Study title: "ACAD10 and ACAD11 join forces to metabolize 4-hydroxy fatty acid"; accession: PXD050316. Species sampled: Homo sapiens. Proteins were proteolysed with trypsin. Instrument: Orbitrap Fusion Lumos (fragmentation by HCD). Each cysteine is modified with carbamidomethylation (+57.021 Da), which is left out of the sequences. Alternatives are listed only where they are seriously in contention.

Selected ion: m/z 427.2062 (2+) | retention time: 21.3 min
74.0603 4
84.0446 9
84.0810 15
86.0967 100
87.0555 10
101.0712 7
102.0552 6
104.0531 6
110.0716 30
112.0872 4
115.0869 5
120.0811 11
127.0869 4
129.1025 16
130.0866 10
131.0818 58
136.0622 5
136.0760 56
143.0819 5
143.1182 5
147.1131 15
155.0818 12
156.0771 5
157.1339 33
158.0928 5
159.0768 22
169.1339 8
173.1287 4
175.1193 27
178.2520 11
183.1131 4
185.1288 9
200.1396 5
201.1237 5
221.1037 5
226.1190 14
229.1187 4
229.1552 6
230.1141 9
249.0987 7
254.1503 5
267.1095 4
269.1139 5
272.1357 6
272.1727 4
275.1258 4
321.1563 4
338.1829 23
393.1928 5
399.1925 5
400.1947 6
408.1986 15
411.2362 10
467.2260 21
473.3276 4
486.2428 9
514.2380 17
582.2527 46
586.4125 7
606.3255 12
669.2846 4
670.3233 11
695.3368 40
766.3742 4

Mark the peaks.
86.0967 imm L/I
131.0818 a2
136.0760 imm Y
582.2527 y4
695.3368 y5
157.1339 int(AL-CO)
175.1193 y1
338.1829 y2
159.0768 b2
467.2260 y3
185.1288 int(AL)
84.0446 imm E-H2O
102.0552 imm E
158.0928 y1-NH3
201.1237 int(LD-CO)
254.1503 b3-H2O
321.1563 y2-NH3
112.0872 imm R-NH3
766.3742 y6
229.1187 int(LD)

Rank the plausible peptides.
SALDEYR (prob. 0.99)

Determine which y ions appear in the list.
y1, y2, y3, y4, y5 and y6.

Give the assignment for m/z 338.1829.
m/z 338.1829 is identified as y2, representing the last 2 residues (YR), charge 1+.

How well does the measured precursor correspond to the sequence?
Theoretical m/z = 427.2061, thus error = +0.1 ppm.